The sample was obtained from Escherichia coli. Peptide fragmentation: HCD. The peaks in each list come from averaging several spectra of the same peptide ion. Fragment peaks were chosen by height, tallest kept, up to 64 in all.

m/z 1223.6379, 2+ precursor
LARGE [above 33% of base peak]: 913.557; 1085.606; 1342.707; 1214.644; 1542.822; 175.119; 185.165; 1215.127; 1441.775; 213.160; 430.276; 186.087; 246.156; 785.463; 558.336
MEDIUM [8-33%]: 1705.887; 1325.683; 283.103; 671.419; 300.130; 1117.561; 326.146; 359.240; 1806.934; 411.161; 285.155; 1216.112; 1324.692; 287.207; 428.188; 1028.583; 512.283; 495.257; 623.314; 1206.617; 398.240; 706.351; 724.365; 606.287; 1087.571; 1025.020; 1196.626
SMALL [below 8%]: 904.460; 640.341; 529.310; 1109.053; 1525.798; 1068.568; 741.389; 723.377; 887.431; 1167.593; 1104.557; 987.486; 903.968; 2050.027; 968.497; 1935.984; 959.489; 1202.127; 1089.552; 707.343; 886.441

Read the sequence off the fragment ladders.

Precursor neutral mass is 2445.261 Da (m/z 1223.6379, charge state 2+).

y series, reading in from the C-terminus, initial value water plus a proton (19.018):
y1 175.119: +156.101 = R
y2 246.156: +71.037 = A
y3 359.240: +113.084 = L/I
y4 430.276: +71.036 = A
y5 558.336: +128.060 = Q
y6 671.419: +113.083 = L/I
y7 785.463: +114.044 = N
y8 913.557: +128.094 = K
y9 1028.583: +115.026 = D
y10 1085.606: +57.023 = G
y11 1214.644: +129.038 = E
y12 1342.707: +128.063 = Q
y13 1441.775: +99.068 = V
y14 1542.822: +101.047 = T
y15 1705.887: +163.065 = Y
y16 1806.934: +101.047 = T
Beyond the last y ion, up to the whole peptide (MH+): 639.33 = an open gap

Series: b; read from: N-terminus; start: a proton (1.007):
b2 213.160: +212.153 = possibly L/I + V (order not shown)
b4 398.240: +185.080 = possibly A + N, or G + Q (order not shown)
b5 512.283: +114.043 = N
b6 640.341: +128.058 = Q
b7 741.389: +101.048 = T
b8 904.460: +163.071 = Y

Together the steps give [212.153][185.080]NQTYTVQEGDKNLQALAR, with each open stretch written as its mass. Leu and Ile weigh the same, so both are written L.

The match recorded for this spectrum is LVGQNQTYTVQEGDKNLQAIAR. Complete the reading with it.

The gap of 212.153 is LV, calculated 212.152.
The gap of 185.080 is GQ, calculated 185.080.
Total: 2445.261 Da calculated, 2445.261 Da from the precursor.

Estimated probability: 0.99
Labelled peaks:
m/z 175.119: y1 +R
m/z 246.156: y2 +A
m/z 359.240: y3 +I
m/z 430.276: y4 +A
m/z 558.336: y5 +Q
m/z 671.419: y6 +L
m/z 785.463: y7 +N
m/z 913.557: y8 +K
m/z 1028.583: y9 +D
m/z 1085.606: y10 +G
m/z 1214.644: y11 +E
m/z 1342.707: y12 +Q
m/z 1441.775: y13 +V
m/z 1542.822: y14 +T
m/z 1705.887: y15 +Y
m/z 1806.934: y16 +T
m/z 903.968: y16++
m/z 1025.020: y18++ +NQ
m/z 1117.561: y20++ +GQ
m/z 213.160: b2 +LV
m/z 398.240: b4 +GQ
m/z 512.283: b5 +N
m/z 640.341: b6 +Q
m/z 741.389: b7 +T
m/z 904.460: b8 +Y
m/z 1196.626: y11-H2O
m/z 1324.692: y12-H2O
m/z 1325.683: y12-NH3
m/z 1525.798: y14-NH3
m/z 959.489: y17-NH3++
m/z 1109.053: y20-NH3++
m/z 495.257: b5-NH3
m/z 623.314: b6-NH3
m/z 723.377: b7-H2O
m/z 724.365: b7-NH3
m/z 886.441: b8-H2O
m/z 887.431: b8-NH3
m/z 987.486: b9-H2O
m/z 185.165: a2
m/z 1215.127: precursor-NH3++
m/z 186.087: GQ internal
m/z 285.155: VGQ internal
m/z 300.130: GQN internal
m/z 428.188: GQNQ internal